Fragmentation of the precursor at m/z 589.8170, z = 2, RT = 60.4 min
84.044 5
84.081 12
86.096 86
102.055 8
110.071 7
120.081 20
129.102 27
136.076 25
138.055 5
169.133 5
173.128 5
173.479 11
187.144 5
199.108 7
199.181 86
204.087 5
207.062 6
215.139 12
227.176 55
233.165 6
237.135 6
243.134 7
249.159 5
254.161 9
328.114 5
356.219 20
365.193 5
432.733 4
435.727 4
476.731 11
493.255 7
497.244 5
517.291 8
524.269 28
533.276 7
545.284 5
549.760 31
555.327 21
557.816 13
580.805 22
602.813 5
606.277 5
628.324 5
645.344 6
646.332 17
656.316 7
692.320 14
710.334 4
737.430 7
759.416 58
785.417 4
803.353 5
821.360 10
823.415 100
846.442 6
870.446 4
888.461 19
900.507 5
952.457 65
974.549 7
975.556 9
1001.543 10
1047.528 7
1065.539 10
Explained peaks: 823.415 is y6 | 952.457 is y7 | 476.731 is y7^2+ | 1065.539 is y8 | 533.276 is y8^2+ | 227.176 is b2 | 356.219 is b3 | 737.430 is b6 | 900.507 is b7 | 1047.528 is b8 | 524.269 is b8^2+ | 215.139 is y2-64 | 759.416 is y6-64 | 888.461 is y7-64 | 1001.543 is y8-64 | 199.181 is a2 | 557.816 is parent-64^2+ | 580.805 is parent-18^2+ | 243.134 is internal LE | 254.161 is internal PR | 545.284 is internal PRQY | 692.320 is internal PRQYM[Oxidation] | 84.044 is imm E-18 | 86.096 is imm L/I | 102.055 is imm E | 136.076 is imm Y
Match: LLEPRQYM[Oxidation]L [secure]
Precursor mass error: +2.5 ppm
Share of listed intensity explained: 69%
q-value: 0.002
Source protein: F-box only protein 46 (FBXO46, Q6PJ61)
Location: 466-474
Residues whose order the peaks leave open: P4-Q6

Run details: The biological source of the sample is Homo sapiens. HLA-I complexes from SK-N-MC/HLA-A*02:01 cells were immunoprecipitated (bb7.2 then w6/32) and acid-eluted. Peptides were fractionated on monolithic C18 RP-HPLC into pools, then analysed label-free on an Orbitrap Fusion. Conditions of this sample: run type: fraction series; strain: SK-N-MC expressing HLA-A*02:01; material: cells; health: Ewing sarcoma; treatment: interferon gamma; dose: 100 IU/mL; time: 24 h; extract: HLA class I peptides (bb7.2 immunoprecipitation); fraction: 4. Which protease was used? None; the peptides were measured undigested. Instrument: Orbitrap Fusion, HCD.